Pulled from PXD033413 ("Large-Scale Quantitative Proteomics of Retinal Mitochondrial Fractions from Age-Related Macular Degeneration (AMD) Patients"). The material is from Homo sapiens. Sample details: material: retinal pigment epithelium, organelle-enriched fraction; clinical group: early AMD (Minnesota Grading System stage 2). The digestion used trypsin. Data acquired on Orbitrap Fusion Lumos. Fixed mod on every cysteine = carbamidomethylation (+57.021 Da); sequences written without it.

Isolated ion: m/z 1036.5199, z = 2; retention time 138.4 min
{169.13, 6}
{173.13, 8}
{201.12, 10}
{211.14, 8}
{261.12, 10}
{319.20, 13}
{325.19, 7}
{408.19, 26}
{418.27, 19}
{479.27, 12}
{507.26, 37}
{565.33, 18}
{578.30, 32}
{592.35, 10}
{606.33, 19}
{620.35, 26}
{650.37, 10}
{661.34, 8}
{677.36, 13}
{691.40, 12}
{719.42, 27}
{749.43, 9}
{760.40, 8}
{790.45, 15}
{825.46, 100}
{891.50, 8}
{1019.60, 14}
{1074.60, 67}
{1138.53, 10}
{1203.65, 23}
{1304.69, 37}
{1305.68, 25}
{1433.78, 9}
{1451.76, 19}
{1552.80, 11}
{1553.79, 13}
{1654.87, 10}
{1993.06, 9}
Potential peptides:
  SISMTTFTEPEVVFLQSR - strong
PTMs: none; Chemical formula: C92H146N22O30S; Intensity explained: 27%; Backbone bonds with an ion: 8 of 17; Source protein: Arf-GAP domain and FG repeat-containing protein 2 (AGFG2, O95081); Taxon: Homo sapiens; Observed mass: 2071.025 Da; Order not shown by the fragments: S1-I2, S3-T5, P10-V12, F14-R18
Annotation: 173.13 a2; 201.12 b2; 650.37 y5; 749.43 y6; 1074.60 y9; 1203.65 y10; 1304.69 y11; 1451.76 y12; 1552.80 y13